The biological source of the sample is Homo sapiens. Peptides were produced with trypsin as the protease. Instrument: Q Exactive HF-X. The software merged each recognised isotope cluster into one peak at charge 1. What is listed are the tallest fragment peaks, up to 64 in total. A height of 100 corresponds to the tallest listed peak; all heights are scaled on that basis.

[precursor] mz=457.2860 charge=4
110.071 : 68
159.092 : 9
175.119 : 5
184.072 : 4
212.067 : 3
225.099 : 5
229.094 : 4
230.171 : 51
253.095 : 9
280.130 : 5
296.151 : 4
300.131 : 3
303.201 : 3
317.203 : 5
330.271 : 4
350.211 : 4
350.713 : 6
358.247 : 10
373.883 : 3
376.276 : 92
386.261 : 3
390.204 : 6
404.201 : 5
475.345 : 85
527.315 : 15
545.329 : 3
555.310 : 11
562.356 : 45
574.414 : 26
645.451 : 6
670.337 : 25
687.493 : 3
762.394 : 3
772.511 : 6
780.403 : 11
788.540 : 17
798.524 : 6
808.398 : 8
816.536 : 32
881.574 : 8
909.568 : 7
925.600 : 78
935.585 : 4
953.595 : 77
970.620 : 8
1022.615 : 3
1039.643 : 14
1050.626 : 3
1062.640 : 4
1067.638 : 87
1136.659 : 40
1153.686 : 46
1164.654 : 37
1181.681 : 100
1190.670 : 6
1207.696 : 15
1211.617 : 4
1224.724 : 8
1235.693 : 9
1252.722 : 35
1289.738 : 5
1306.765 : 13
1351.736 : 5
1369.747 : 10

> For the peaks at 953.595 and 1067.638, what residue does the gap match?
For a gap of 114.043, the match is asparagine (N), with residue mass 114.043.

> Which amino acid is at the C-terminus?
Lysine (K).

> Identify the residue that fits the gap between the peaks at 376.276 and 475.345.
That is a gap of 99.069, so it matches valine (V) (residue mass 99.068).

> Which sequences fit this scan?
[TMT6plex]-K[TMT6plex]QTHNNAVVK[TMT6plex]
Certainty: almost certain

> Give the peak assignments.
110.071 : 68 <imm H>
159.092 : 9 <none>
175.119 : 5 <none>
184.072 : 4 <none>
212.067 : 3 <none>
225.099 : 5 <none>
229.094 : 4 <internal NN>
230.171 : 51 <intact tag>
253.095 : 9 <none>
280.130 : 5 <none>
296.151 : 4 <none>
300.131 : 3 <internal NNA>
303.201 : 3 <none>
317.203 : 5 <none>
330.271 : 4 <none>
350.211 : 4 <none>
350.713 : 6 <none>
358.247 : 10 <b2^2+>
373.883 : 3 <none>
376.276 : 92 <y1>
386.261 : 3 <none>
390.204 : 6 <none>
404.201 : 5 <none>
475.345 : 85 <y2>
527.315 : 15 <none>
545.329 : 3 <none>
555.310 : 11 <none>
562.356 : 45 <none>
574.414 : 26 <y3>
645.451 : 6 <y4>
670.337 : 25 <none>
687.493 : 3 <a2>
762.394 : 3 <none>
772.511 : 6 <none>
780.403 : 11 <none>
788.540 : 17 <a3>
798.524 : 6 <b3-H2O>
808.398 : 8 <none>
816.536 : 32 <b3>
881.574 : 8 <none>
909.568 : 7 <none>
925.600 : 78 <a4>
935.585 : 4 <b4-H2O>
953.595 : 77 <b4>
970.620 : 8 <none>
1022.615 : 3 <none>
1039.643 : 14 <a5>
1050.626 : 3 <none>
1062.640 : 4 <none>
1067.638 : 87 <b5>
1136.659 : 40 <none>
1153.686 : 46 <a6>
1164.654 : 37 <b6-NH3>
1181.681 : 100 <b6>
1190.670 : 6 <none>
1207.696 : 15 <none>
1211.617 : 4 <none>
1224.724 : 8 <a7>
1235.693 : 9 <b7-NH3>
1252.722 : 35 <b7>
1289.738 : 5 <none>
1306.765 : 13 <none>
1351.736 : 5 <none>
1369.747 : 10 <none>

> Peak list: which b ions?
b2, b3, b4, b5, b6 and b7.

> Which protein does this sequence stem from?
Hexokinase-1 (HK1, P19367), residues 501 to 510.